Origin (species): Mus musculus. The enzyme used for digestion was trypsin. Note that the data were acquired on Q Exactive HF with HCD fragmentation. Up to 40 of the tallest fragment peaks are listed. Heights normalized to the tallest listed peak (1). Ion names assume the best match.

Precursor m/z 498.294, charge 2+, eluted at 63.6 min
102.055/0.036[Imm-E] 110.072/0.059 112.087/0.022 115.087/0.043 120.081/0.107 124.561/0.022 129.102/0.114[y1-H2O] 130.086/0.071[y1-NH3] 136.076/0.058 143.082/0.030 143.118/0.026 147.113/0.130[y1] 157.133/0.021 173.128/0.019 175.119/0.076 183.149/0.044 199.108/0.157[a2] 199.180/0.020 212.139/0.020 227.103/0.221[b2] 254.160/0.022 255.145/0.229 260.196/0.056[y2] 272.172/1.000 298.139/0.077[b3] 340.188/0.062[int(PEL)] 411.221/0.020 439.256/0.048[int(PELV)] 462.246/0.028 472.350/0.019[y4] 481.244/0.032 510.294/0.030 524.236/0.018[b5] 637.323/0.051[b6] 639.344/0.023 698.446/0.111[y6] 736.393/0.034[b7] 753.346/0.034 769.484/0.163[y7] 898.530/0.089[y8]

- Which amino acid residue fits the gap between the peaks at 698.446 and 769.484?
  The gap equals 71.038 and corresponds to alanine (A), which has a residue mass of 71.037.

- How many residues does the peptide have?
  Peptide length = 9 residues.

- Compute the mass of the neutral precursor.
  The calculation (m/z − 1.00728) × 2 returns 994.573 Da.

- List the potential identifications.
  {"PEAPELVLK": "99%"}

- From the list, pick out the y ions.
  y1, y2, y4, y6, y7 and y8.